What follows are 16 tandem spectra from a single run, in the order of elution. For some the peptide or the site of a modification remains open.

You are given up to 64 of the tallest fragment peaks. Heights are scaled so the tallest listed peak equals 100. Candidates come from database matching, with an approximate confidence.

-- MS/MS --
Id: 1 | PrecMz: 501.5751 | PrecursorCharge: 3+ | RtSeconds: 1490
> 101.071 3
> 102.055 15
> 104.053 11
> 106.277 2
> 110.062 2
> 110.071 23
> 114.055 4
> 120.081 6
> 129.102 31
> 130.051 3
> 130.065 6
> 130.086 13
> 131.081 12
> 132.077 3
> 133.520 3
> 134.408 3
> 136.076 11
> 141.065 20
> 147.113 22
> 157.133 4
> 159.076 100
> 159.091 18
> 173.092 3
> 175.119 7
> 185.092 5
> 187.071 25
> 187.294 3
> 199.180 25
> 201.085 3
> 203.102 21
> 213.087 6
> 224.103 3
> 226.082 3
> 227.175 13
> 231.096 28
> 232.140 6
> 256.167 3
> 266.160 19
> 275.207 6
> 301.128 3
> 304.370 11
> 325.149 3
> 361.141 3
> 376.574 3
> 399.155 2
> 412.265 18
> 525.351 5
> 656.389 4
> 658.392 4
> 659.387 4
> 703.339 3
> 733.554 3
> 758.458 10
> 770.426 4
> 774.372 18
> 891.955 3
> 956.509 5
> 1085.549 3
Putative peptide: DATEEWNMIHKK picked at isotope +1
Confidence in the match: high, 99%
Lower-ranked matches: none in contention
Peak assignments:
  102.055 imm. E
  104.053 imm. M
  110.071 imm. H
  129.102 y1-H2O
  130.086 y1-NH3
  147.113 y1
  159.076 a2
  159.091 imm. W
  173.092 int AT
  187.071 b2
  203.102 int TE-CO
  213.087 int TE-H2O
  231.096 int TE
  266.160 int HK
  275.207 y2
  301.128 int WN
  399.155 b4-H2O
  412.265 y3
  525.351 y4
  656.389 y5
  770.426 y6
  956.509 y7
  1085.549 y8

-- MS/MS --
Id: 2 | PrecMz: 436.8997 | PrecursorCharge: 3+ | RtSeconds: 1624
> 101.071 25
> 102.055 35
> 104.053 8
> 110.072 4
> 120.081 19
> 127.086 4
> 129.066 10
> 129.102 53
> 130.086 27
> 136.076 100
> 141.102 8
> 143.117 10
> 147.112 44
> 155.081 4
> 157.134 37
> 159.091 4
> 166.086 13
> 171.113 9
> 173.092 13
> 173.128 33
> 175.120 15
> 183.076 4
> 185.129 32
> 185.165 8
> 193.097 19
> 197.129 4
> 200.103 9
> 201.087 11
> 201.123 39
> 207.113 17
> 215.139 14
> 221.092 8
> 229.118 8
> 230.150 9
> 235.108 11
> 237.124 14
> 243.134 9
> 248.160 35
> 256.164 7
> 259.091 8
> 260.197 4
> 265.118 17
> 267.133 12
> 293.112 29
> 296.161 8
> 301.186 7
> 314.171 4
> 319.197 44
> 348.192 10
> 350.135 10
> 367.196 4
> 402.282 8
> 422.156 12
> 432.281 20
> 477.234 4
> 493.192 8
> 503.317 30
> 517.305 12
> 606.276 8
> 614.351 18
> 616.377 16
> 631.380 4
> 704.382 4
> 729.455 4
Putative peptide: LAYEEAQAIATK picked at isotope +1
Confidence in the match: high, 99%
Lower-ranked matches: none in contention
Peak assignments:
  101.071 imm. Q
  102.055 imm. E
  129.102 y1-H2O
  130.086 y1-NH3
  136.076 imm. Y
  147.112 y1
  155.081 int AT-H2O
  157.134 a2
  173.092 int AT
  183.076 int EA-H2O
  185.129 b2
  200.103 int AQ
  201.087 int EA
  207.113 int AY-CO
  230.150 y2-H2O
  235.108 int AY
  248.160 y2
  256.164 int AIA
  259.091 int EE
  265.118 int YE-CO
  293.112 int YE
  301.186 y3-H2O
  319.197 y3
  348.192 b3
  422.156 int YEE
  432.281 y4
  477.234 b4
  493.192 int AYEE
  503.317 y5
  606.276 b5
  614.351 y6-NH3
  631.380 y6

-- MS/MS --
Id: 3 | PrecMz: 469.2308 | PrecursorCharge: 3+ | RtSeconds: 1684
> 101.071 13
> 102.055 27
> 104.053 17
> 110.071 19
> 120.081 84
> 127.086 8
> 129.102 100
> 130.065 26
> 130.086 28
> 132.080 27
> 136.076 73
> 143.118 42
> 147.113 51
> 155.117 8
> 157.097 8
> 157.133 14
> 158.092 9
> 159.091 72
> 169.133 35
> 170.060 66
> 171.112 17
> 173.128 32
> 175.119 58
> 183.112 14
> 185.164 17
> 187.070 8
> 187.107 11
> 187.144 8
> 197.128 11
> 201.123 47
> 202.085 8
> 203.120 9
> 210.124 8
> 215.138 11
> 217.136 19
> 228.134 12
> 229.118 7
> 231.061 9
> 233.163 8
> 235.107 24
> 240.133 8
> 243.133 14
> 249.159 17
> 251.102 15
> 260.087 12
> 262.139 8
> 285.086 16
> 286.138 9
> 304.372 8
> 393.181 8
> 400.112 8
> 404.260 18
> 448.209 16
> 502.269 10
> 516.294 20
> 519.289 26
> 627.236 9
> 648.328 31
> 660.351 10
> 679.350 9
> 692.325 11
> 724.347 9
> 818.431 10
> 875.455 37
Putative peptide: WDDIGGLEDTKR picked at isotope +1
Confidence in the match: high, 99%
Lower-ranked matches: none in contention
Peak assignments:
  102.055 imm. E
  158.092 y1-NH3
  159.091 imm. W
  175.119 y1
  404.260 y3
  519.289 y4
  648.328 y5
  818.431 y7
  875.455 y8

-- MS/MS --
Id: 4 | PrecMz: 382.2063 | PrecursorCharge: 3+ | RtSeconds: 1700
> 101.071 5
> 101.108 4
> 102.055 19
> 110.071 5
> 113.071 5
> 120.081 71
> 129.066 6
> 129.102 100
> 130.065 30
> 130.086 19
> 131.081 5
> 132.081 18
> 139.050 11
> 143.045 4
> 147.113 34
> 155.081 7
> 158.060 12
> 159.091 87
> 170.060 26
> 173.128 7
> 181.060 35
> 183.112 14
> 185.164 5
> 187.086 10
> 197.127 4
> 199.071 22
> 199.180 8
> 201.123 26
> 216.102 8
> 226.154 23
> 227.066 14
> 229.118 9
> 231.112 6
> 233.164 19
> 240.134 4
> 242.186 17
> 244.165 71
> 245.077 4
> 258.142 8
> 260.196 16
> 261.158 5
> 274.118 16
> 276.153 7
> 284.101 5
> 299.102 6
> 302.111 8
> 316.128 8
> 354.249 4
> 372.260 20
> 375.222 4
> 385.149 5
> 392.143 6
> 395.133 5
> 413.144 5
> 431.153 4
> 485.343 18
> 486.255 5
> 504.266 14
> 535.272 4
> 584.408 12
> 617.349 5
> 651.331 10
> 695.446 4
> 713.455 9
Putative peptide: EDWEVLKPK picked at isotope +1
Confidence in the match: high, 99%
Lower-ranked matches: none in contention
Peak assignments:
  101.108 imm. K
  102.055 a1
  129.102 y1-H2O
  130.086 y1-NH3
  147.113 y1
  159.091 imm. W
  226.154 y2-H2O
  227.066 b2-H2O
  244.165 y2
  245.077 b2
  354.249 y3-H2O
  372.260 y3
  413.144 b3-H2O
  431.153 b3
  485.343 y4
  584.408 y5
  695.446 y6-H2O
  713.455 y6

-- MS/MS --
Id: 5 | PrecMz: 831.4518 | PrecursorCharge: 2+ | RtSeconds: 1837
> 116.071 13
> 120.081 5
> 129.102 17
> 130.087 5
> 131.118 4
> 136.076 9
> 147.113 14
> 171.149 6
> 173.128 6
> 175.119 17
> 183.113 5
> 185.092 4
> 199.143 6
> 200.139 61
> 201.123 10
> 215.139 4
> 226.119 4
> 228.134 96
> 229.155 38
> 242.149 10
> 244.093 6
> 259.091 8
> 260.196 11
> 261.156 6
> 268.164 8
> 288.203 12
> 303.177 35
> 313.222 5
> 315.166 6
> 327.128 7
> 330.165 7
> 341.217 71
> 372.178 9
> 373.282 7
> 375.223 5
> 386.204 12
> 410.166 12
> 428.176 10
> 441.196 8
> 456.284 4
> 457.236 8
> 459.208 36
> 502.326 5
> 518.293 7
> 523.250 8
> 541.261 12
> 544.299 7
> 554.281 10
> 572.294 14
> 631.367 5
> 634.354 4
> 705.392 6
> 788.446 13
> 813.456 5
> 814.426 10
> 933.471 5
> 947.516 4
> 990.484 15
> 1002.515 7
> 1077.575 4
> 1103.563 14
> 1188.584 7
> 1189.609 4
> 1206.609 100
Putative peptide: N(+0.98)GAISIIGGGDSVSAVNK picked at isotope +2
Confidence in the match: low, 60%
Lower-ranked matches: NGAISIIGGGDSVSAVNK picked at isotope +3, very low, 10%; something else, very low, 30%
Peak assignments for the leading candidate:
  129.102 y1-H2O
  130.087 y1-NH3
  147.113 y1
  244.093 b3
  261.156 y2
  518.293 y5
  933.471 y10
  990.484 y11
  1103.563 y12

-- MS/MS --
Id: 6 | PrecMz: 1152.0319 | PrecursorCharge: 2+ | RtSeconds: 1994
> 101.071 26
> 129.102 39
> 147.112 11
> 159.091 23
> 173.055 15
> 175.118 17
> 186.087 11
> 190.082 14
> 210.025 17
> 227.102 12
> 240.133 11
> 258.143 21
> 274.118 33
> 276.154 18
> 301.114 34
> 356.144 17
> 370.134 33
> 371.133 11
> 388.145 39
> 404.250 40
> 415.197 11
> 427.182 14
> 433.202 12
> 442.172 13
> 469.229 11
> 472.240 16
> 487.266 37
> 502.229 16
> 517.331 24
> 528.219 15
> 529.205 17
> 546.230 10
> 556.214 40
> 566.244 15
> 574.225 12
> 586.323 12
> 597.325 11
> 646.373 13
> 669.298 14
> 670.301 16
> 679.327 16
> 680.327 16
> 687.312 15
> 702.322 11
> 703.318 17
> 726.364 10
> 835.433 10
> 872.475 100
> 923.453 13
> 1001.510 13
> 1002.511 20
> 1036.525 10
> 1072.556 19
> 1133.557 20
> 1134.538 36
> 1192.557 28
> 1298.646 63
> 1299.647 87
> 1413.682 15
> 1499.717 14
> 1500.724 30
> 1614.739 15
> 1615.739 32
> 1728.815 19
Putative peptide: DGQSWLDSNPEAEPEEIKEK picked at isotope +2
Confidence in the match: fairly high, 90%
Lower-ranked matches: DGQSWLDSN(+0.98)PEAEPEEIKEK picked at isotope +1, very low, 10%
Peak assignments for the leading candidate:
  101.071 imm. Q
  129.102 y1-H2O
  147.112 y1
  159.091 imm. W
  173.055 b2
  186.087 int GQ
  227.102 int PE
  258.143 y2-H2O
  274.118 int SW
  276.154 y2
  301.114 b3
  356.144 int EPE
  370.134 b4-H2O
  388.145 b4
  404.250 y3
  415.197 int WLD
  427.182 int PEAE
  469.229 int PEEI
  502.229 int SWLD
  517.331 y4
  546.230 a5
  556.214 b5-H2O
  574.225 b5
  597.325 int PEEIK
  646.373 y5
  669.298 b6-H2O
  670.301 b6-H2O isotope
  687.312 b6
  726.364 int PEEIKE
  872.475 y7
  1001.510 y8
  1002.511 y8 isotope
  1072.556 y9
  1298.646 y11
  1299.647 y11 isotope
  1499.717 y13
  1500.724 y13 isotope
  1614.739 y14
  1615.739 y14 isotope

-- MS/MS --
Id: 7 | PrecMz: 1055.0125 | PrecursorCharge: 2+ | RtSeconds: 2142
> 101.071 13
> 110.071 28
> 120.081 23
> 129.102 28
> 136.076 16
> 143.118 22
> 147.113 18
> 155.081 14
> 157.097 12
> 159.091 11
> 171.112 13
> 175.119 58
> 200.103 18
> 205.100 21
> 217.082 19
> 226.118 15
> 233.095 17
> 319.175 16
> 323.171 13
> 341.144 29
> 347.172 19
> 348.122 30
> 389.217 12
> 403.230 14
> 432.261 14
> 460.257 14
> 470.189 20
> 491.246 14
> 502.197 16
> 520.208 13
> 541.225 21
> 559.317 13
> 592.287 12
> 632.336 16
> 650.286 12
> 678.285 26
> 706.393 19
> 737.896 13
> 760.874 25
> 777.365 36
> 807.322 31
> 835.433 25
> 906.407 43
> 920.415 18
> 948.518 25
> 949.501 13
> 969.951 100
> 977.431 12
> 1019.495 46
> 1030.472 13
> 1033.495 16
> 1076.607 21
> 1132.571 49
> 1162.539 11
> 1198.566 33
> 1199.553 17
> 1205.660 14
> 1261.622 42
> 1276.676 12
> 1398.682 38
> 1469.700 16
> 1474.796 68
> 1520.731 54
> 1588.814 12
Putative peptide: TMDTAN(+0.98)PTAEKLEFGVVER
Confidence in the match: low, 50%
Lower-ranked matches: TMDTANPTAEKLEFGVVER picked at isotope +1, low, 40%
Peak assignments for the leading candidate:
  120.081 imm. F
  175.119 y1
  205.100 a2
  233.095 b2
  348.122 b3
  403.230 y3
  502.197 b5-H2O
  520.208 b5
  559.317 y5
  706.393 y6
  737.896 y13 2+
  835.433 y7
  948.518 y8
  1076.607 y9
  1205.660 y10
  1276.676 y11
  1474.796 y13

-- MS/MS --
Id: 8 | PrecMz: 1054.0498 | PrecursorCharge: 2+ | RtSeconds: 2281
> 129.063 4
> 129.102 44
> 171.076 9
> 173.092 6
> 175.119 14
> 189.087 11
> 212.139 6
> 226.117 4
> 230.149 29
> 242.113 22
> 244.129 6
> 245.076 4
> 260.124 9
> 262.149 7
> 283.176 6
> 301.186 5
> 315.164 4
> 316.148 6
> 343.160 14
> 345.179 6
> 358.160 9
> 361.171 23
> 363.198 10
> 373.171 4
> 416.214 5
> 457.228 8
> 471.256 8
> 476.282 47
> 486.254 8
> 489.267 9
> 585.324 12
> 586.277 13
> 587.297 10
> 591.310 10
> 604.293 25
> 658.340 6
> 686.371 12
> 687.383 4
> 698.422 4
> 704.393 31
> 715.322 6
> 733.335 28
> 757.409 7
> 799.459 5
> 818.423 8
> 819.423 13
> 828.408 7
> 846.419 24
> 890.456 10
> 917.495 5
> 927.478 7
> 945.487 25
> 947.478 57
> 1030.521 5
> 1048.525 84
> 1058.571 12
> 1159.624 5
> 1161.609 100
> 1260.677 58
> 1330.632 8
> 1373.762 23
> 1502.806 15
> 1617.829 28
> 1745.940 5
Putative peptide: STATKDELVITGADIDLTSR picked at isotope +1
Confidence in the match: medium, 70%
Lower-ranked matches: something else, very low, 30%
Peak assignments:
  171.076 b2-H2O
  173.092 int TA
  175.119 y1
  189.087 b2
  212.139 int TK-H2O
  230.149 int TK
  242.113 b3-H2O
  244.129 int KD
  245.076 int DE
  260.124 b3
  262.149 y2
  283.176 int ATK-H2O
  301.186 int ATK
  343.160 b4-H2O
  345.179 int TKD
  358.160 int DEL
  361.171 b4
  363.198 y3
  373.171 int KDE
  416.214 int ATKD
  457.228 int DELV
  471.256 b5-H2O
  476.282 y4
  486.254 int KDEL
  489.267 b5
  586.277 b6-H2O
  591.310 y5
  604.293 b6
  687.383 y13 2+
  704.393 y6
  715.322 b7-H2O
  733.335 b7
  818.423 a8
  819.423 y7
  828.408 b8-H2O
  846.419 b8
  890.456 y8
  917.495 a9
  927.478 b9-H2O
  945.487 b9
  947.478 y9
  1030.521 y10-H2O
  1048.525 y10
  1058.571 b10
  1159.624 b11
  1161.609 y11
  1260.677 y12
  1373.762 y13
  1502.806 y14
  1617.829 y15
  1745.940 y16

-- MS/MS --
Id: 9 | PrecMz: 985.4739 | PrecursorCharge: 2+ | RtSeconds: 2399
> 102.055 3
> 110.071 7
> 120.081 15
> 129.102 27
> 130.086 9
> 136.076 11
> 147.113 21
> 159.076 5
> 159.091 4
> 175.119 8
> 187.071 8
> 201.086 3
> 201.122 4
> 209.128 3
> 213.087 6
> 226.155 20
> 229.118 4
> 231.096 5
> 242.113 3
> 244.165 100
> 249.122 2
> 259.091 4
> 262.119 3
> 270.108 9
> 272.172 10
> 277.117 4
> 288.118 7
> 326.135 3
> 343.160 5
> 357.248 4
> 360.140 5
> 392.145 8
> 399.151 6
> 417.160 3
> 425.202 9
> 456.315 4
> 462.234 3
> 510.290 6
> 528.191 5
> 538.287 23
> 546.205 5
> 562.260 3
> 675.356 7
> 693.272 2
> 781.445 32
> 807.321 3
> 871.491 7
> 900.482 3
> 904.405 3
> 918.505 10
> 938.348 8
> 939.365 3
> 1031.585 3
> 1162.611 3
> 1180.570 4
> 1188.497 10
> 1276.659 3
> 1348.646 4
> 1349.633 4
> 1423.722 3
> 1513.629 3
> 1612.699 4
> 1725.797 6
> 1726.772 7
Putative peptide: DATEEFNMIHP(+15.99)PDVIPK picked at isotope +1
Confidence in the match: low, 50%
Lower-ranked matches: DATEEFNMIHPP(+15.99)DVIPK picked at isotope +1, low, 50%
Peak assignments for the leading candidate:
  102.055 imm. E
  110.071 imm. H
  120.081 imm. F
  129.102 y1-H2O
  130.086 y1-NH3
  147.113 y1
  159.076 a2
  187.071 b2
  213.087 int PD
  226.155 y2-H2O
  231.096 int TE
  244.165 y2
  249.122 int EF-CO
  259.091 int EE
  262.119 int FN
  270.108 b3-H2O
  277.117 int EF
  288.118 b3
  326.135 int P(+15.99)PD
  357.248 y3
  360.140 int TEE
  399.151 b4-H2O
  417.160 b4
  425.202 int P(+15.99)PDV
  456.315 y4
  528.191 b5-H2O
  538.287 int P(+15.99)PDVI
  546.205 b5
  693.272 b6
  781.445 y7
  807.321 b7
  900.482 y8-H2O
  918.505 y8
  938.348 b8
  1031.585 y9
  1162.611 y10
  1188.497 b10
  1276.659 y11
  1423.722 y12
  1513.629 b13
  1612.699 b14
  1725.797 b15

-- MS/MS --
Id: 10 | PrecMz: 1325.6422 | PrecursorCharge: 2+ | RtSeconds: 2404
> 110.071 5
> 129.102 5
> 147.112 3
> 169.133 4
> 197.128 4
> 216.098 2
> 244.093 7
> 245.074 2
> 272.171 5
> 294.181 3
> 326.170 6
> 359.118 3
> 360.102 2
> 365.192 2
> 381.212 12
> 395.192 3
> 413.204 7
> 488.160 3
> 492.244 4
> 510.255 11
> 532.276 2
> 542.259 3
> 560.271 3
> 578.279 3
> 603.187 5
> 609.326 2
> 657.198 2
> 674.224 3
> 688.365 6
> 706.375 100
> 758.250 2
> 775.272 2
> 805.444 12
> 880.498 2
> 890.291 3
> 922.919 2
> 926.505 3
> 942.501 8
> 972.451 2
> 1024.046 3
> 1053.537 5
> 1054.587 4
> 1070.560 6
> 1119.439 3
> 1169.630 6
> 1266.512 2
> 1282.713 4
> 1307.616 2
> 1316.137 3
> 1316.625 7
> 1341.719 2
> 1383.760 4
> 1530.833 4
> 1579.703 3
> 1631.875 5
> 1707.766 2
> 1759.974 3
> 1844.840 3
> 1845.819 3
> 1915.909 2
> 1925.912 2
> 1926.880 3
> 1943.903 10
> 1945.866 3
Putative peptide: NEDEDATDKTFTLVQHVPVESFK picked at isotope +1
Confidence in the match: high, 99%
Lower-ranked matches: none in contention
Peak assignments:
  110.071 imm. H
  129.102 y1-H2O
  147.112 y1
  169.133 int VP-CO
  197.128 int VP
  216.098 a2
  244.093 b2
  245.074 int ED
  294.181 y2
  326.170 int PVE
  359.118 b3
  360.102 int DED
  365.192 int VQH
  381.212 y3
  413.204 int PVES
  488.160 b4
  492.244 y4-H2O
  510.255 y4
  560.271 int PVESF
  603.187 b5
  609.326 y5
  657.198 b6-NH3
  674.224 b6
  688.365 y6-H2O
  706.375 y6
  758.250 b7-NH3
  775.272 b7
  805.444 y7
  890.291 b8
  922.919 b16 2+
  942.501 y8
  972.451 b17 2+
  1024.046 y18 2+
  1053.537 y9-NH3
  1070.560 y9
  1119.439 b10
  1169.630 y10
  1266.512 b11
  1282.713 y11
  1316.137 precursor-H2O 2+
  1316.625 precursor-NH3 2+
  1383.760 y12
  1530.833 y13
  1579.703 b14
  1631.875 y14
  1707.766 b15
  1759.974 y15
  1844.840 b16
  1915.909 a17
  1926.880 b17-NH3
  1943.903 b17

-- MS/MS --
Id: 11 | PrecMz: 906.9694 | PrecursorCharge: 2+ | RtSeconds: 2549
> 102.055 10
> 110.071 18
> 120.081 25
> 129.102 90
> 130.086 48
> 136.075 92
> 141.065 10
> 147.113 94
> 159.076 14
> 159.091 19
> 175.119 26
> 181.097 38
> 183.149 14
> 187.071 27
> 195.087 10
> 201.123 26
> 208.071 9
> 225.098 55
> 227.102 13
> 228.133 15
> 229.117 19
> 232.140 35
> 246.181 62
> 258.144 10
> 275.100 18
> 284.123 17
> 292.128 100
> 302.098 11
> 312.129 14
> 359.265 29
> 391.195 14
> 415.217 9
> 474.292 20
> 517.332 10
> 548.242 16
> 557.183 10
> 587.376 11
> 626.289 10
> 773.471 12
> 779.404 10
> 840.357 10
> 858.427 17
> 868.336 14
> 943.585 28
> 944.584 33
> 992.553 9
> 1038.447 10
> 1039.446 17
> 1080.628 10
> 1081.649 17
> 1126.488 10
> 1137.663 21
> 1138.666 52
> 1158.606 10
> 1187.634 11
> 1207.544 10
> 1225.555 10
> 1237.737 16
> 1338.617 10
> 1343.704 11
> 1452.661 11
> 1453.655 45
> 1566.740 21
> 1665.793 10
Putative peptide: GEDGSEVGHGLSVLDIVK picked at isotope +2
Confidence in the match: high, 99%
Lower-ranked matches: none in contention
Peak assignments:
  102.055 imm. E
  110.071 imm. H
  129.102 y1-H2O
  130.086 y1-NH3
  147.113 y1
  159.076 a2
  187.071 b2
  246.181 y2
  258.144 int GLS
  302.098 b3
  359.265 y3
  415.217 int SVLD
  474.292 y4
  557.183 b6-H2O
  587.376 y5
  773.471 y7
  868.336 b9
  943.585 y9
  944.584 y9 isotope
  1038.447 b11
  1039.446 b11 isotope
  1080.628 y10
  1137.663 y11
  1138.666 y11 isotope
  1452.661 b15
  1453.655 b15 isotope

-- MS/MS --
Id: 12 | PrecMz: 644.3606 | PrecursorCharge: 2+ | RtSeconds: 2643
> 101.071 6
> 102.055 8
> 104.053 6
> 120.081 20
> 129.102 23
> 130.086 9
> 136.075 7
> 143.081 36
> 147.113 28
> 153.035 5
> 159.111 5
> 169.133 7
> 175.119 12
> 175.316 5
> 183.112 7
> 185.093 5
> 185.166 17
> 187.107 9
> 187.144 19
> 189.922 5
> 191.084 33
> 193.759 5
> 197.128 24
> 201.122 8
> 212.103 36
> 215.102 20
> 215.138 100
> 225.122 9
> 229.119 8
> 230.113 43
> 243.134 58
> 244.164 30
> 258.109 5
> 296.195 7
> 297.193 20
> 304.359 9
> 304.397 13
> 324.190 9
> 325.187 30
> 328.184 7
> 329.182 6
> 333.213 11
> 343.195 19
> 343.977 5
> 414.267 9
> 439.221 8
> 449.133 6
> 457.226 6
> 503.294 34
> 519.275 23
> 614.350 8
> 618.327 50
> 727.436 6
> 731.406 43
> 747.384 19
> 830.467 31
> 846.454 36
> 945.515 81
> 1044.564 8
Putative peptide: ELVDVIDTLNR picked at isotope +1
Confidence in the match: fairly high, 90%
Lower-ranked matches: none in contention
Peak assignments:
  102.055 a1
  175.119 y1
  187.107 int VD-CO
  201.122 int ID-CO
  215.102 int VD
  215.138 a2
  225.122 b2-H2O
  229.119 int ID
  243.134 b2
  324.190 b3-H2O
  328.184 int LVD
  329.182 int TLN
  439.221 b4-H2O
  457.226 b4
  503.294 y4
  618.327 y5
  731.406 y6
  830.467 y7
  945.515 y8
  1044.564 y9

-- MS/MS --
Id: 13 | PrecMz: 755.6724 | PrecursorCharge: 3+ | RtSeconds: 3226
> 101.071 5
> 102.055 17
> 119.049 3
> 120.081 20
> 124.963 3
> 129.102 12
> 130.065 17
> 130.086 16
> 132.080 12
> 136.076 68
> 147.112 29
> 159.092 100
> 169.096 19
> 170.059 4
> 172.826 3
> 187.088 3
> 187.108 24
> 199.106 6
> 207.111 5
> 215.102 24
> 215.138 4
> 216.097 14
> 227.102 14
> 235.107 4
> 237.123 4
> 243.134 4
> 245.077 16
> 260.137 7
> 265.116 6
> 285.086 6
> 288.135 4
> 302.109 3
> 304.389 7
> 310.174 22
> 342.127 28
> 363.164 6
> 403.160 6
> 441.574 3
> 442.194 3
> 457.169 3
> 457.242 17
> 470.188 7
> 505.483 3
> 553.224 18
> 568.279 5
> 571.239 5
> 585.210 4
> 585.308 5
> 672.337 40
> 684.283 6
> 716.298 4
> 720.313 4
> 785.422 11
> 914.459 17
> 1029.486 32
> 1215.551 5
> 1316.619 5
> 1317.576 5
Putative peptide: VDPEDGTAYTWDELSQFYK picked at isotope +1
Confidence in the match: high, 99%
Lower-ranked matches: none in contention
Peak assignments:
  101.071 imm. Q
  102.055 imm. E
  120.081 imm. F
  129.102 y1-H2O
  130.086 y1-NH3
  136.076 imm. Y
  147.112 y1
  159.092 imm. W
  187.108 a2
  199.106 int PE-CO
  207.111 int AY-CO
  215.102 b2
  215.138 int EL-CO
  216.097 int SQ
  227.102 int PE
  235.107 int AY
  237.123 int YT-CO
  243.134 int EL
  245.077 int ED
  260.137 int TW-CO
  265.116 int YT
  288.135 int TW
  310.174 y2
  342.127 int DPE
  363.164 int SQF
  403.160 int TWD
  457.242 y3
  568.279 y4-NH3
  585.308 y4
  672.337 y5
  785.422 y6
  914.459 y7
  1029.486 y8
  1215.551 y9
  1316.619 y10

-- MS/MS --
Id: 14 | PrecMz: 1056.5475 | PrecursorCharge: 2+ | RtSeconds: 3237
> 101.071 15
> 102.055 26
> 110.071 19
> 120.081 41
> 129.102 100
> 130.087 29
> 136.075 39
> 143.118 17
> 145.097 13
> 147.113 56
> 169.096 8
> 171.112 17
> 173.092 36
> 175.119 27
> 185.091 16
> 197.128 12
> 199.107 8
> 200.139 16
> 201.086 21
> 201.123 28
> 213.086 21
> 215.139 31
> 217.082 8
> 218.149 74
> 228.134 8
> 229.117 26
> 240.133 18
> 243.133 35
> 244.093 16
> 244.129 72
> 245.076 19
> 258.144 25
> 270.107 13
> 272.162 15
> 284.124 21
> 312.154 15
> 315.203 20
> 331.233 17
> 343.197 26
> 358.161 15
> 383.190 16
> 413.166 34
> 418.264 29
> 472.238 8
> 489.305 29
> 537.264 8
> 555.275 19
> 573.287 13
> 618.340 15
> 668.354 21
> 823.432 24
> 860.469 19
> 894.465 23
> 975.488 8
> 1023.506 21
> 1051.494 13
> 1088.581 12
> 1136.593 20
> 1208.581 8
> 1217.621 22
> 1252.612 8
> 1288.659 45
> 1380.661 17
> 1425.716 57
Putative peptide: TAAVETLHAEIDELQ(+0.98)ASIAK picked at isotope +1
Confidence in the match: fairly high, 90%
Lower-ranked matches: none in contention
Peak assignments:
  102.055 imm. E
  110.071 imm. H
  129.102 y1-H2O
  130.087 y1-NH3
  143.118 int AV-CO
  145.097 a2
  147.113 y1
  171.112 int AV
  173.092 b2
  197.128 int TL-H2O
  200.139 y2-H2O
  201.086 int AE
  201.123 y2-NH3
  215.139 int TL
  217.082 int DE-CO
  218.149 y2
  229.117 int VE
  243.133 int EI
  244.129 b3
  245.076 int DE
  315.203 a4
  331.233 y3
  343.197 b4
  358.161 int EID
  418.264 y4
  472.238 b5
  489.305 y5
  555.275 b6-H2O
  573.287 b6
  618.340 y6
  668.354 b7-H2O
  823.432 b8
  860.469 y8
  894.465 b9
  975.488 y9
  1023.506 b10
  1088.581 y10
  1136.593 b11
  1217.621 y11
  1288.659 y12
  1380.661 b13
  1425.716 y13

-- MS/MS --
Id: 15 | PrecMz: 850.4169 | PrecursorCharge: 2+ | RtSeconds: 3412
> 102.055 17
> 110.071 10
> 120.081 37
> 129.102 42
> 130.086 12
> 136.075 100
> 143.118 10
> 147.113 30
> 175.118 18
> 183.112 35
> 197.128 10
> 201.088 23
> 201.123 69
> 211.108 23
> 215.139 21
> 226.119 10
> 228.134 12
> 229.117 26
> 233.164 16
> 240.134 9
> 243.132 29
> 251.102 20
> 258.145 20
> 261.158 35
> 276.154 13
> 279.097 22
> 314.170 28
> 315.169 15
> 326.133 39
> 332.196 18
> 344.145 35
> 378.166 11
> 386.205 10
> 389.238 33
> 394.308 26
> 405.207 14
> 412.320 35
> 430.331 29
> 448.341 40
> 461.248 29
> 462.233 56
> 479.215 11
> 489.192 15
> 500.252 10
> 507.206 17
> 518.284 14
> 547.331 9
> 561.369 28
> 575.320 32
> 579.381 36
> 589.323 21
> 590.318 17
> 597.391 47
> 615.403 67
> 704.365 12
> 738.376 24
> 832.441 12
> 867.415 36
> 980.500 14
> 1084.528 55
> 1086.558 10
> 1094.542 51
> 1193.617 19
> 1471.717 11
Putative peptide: EVDYVNIEYLGGSNK
Confidence in the match: high, 99%
Lower-ranked matches: none in contention
Peak assignments:
  102.055 a1
  129.102 y1-H2O
  130.086 y1-NH3
  136.075 imm. Y
  147.113 y1
  201.123 a2
  211.108 b2-H2O
  215.139 int IE-CO
  228.134 int NI
  229.117 b2
  243.132 int IE
  251.102 int DY-CO
  261.158 y2
  279.097 int DY
  326.133 b3-H2O
  344.145 b3
  378.166 int VDY
  405.207 y4
  462.233 y5
  479.215 a4
  489.192 b4-H2O
  507.206 b4
  575.320 y6
  738.376 y7
  867.415 y8
  980.500 y9
  1094.542 y10
  1193.617 y11
  1471.717 y13

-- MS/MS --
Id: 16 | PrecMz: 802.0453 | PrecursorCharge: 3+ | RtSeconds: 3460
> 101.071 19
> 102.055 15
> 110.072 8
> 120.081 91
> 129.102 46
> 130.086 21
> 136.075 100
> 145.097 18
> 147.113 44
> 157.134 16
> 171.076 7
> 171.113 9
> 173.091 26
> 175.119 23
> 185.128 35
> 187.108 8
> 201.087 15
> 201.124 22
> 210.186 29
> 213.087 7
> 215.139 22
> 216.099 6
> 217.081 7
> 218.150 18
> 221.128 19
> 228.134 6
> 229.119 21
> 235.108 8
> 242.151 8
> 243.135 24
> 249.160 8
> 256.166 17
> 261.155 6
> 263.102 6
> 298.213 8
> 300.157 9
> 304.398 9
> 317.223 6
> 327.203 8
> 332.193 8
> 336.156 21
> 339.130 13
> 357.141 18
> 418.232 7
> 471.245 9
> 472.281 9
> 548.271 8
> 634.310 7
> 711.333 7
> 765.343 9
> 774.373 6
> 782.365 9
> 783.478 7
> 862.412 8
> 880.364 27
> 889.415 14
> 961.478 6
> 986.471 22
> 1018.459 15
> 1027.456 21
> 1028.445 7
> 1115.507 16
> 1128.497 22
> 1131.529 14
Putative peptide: unassigned

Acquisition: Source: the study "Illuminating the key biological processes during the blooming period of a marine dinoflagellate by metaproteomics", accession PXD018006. Sample organism: Prorocentrum donghaiense. Sample conditions: material: cells (field phytoplankton); setting: coastal sea, dinoflagellate bloom area; extract: tryptic peptides, high-pH reversed-phase fraction. Proteins were proteolysed with trypsin. Note that the data were acquired on Q Exactive HF with HCD fragmentation.